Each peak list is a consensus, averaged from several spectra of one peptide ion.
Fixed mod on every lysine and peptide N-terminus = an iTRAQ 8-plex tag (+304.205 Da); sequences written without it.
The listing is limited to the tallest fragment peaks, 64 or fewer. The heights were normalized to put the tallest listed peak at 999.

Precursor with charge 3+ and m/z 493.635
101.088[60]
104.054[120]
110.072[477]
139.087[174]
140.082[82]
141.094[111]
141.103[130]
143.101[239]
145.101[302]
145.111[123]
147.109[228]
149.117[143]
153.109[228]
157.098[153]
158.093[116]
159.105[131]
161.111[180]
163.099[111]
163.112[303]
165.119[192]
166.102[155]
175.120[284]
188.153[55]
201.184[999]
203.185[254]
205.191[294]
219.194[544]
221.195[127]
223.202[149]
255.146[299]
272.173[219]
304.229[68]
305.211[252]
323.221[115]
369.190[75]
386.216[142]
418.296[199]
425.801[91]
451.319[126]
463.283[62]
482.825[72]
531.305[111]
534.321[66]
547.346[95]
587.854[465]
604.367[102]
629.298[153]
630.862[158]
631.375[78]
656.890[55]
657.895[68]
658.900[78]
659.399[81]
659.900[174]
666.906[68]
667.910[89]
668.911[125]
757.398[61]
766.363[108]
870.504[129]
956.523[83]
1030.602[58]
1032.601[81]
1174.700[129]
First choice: LKNENPR
Probability correct: 0.99
PTMs: only the fixed ones | Molecular formula: C50[13C]14H111N19[15N]2O18 | Backbone bonds with an ion: 6 of 6 | Protein match: Uncharacterized protein YdcH (ydcH, P0ACW6) | Position in protein: 12-18
Interpreted peaks: 158.09 (y1-NH3), 175.12 (y1), 255.15 (y2-NH3), 272.17 (y2), 305.21 (intact tag), 369.19 (y3-NH3), 386.22 (y3), 418.30 (b1), 425.80 (b2++), 482.83 (b3++), 531.31 (y6++), 547.35 (b4++), 604.37 (b5++), 629.30 (y5)

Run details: Species sampled: Escherichia coli. Precursors were fragmented using HCD.